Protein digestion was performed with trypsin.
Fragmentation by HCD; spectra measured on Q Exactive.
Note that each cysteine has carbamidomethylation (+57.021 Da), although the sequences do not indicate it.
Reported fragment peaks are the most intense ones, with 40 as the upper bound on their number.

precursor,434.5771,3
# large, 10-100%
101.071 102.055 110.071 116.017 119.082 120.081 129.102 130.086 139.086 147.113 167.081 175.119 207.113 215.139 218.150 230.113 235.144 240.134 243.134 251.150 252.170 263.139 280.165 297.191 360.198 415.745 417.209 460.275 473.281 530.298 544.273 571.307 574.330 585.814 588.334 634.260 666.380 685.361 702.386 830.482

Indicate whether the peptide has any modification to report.
Nope.

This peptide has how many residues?
Length: 11 residues.

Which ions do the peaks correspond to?
175.119 -> y1, 360.198 -> y3, 473.281 -> y4, 574.330 -> y5, 702.386 -> y6, 830.482 -> y7, 415.745 -> y7++, 530.298 -> y9++, 243.134 -> b2, 685.361 -> y6-NH3, 585.814 -> y10-H2O++, 215.139 -> a2, 101.071 -> imm(Q), 102.055 -> imm(E)

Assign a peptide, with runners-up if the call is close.
IETQKQTLNAR
Confidence in the match: 0.99

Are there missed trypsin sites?
The enzyme failed to cut after K5, giving a count of 1.

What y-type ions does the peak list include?
y1, y3, y4, y5, y6, y7 and y9.

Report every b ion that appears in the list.
b2.

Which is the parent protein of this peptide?
ERC protein 2 (ERC2, O15083), residues 291 to 301 (not unique: other genes encoding it, 1).